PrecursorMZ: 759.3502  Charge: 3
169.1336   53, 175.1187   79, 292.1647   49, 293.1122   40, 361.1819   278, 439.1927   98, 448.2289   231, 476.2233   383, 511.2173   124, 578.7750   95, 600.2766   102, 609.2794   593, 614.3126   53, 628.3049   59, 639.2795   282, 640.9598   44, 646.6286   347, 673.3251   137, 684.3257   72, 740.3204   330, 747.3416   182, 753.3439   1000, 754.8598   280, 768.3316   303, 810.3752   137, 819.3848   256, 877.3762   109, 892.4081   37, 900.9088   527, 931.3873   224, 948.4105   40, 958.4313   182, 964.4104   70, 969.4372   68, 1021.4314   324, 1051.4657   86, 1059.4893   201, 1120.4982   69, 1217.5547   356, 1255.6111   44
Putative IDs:
- (pyro)-QNLHYEYKPVGSHTYDGER: 99%
PTMs: cyclisation to pyroglutamate on the N-terminus
Precursor error: -0.3 ppm
Backbone bonds with an ion: 16 of 18
Neutral mass: 2275.029 Da
Ions assigned: 175.12 y1; 292.16 YK internal; 293.11 YE internal; 361.18 y3; 439.19 y7^2; 448.23 a4; 476.22 b4; 511.22 y9^2; 578.78 b9^2; 600.28 y11-H2O^2; 609.28 y11^2; 628.30 b10^2; 639.28 b5; 646.63 y16^3; 673.33 y12^2; 684.33 y17^3; 740.32 y6; 753.34 precursor-H2O^3; 754.86 y13^2; 768.33 b6; 810.38 b14-H2O^2; 819.38 b14^2; 877.38 y7; 892.41 b15-NH3^2; 900.91 b15^2; 931.39 b7; 958.43 b16^2; 964.41 y8; 969.44 y16^2; 1021.43 y9; 1051.47 b18^2; 1059.49 b8; 1120.50 y10; 1217.55 y11; 1255.61 b10

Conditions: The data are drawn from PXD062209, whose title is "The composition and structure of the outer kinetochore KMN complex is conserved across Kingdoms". Sample source (organism): Arabidopsis thaliana. Sample conditions: material: cell suspension culture; extract: GSrhino affinity purification, on-bead digest. Proteolysis: trypsin. The instrument was Q Exactive.